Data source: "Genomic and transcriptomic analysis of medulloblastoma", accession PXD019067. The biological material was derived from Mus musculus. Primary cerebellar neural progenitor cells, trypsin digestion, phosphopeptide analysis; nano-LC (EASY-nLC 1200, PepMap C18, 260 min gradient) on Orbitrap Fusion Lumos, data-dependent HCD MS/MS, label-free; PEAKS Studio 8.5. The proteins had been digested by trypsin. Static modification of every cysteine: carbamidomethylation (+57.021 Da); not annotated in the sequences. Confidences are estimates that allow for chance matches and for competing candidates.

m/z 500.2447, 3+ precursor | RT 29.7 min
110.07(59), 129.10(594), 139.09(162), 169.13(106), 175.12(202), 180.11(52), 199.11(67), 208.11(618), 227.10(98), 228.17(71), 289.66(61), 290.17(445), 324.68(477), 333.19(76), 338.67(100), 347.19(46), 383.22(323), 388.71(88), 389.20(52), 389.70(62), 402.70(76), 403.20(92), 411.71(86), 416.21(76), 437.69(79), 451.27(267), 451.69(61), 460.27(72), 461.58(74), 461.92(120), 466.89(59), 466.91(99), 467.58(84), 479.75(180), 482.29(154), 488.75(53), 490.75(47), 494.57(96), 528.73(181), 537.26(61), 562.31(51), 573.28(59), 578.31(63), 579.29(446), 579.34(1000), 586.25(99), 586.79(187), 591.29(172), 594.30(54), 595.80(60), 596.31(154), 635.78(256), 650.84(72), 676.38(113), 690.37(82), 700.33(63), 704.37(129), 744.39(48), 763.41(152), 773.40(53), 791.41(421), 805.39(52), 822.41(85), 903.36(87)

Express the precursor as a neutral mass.
Mass (neutral) 1497.712 Da, computed as (m/z − 1.00728) × 3.

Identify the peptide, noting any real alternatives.
QERLS[+79.9663]PEPVAHR, very high

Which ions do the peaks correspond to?
175.12 = y1, 383.22 = y3, 482.29 = y4, 579.34 = y5, 290.17 = y5^2, 562.31 = y5-17, 690.37 = y6-18, 596.31 = b5-98, 347.19 = b6-98^2, 822.41 = b7-98, 903.36 = b7-17, 411.71 = b7-98^2, 451.69 = b7-18^2, 467.58 = precursor-98^3, 110.07 = imm(H)

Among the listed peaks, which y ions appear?
y1, y3, y4 and y5.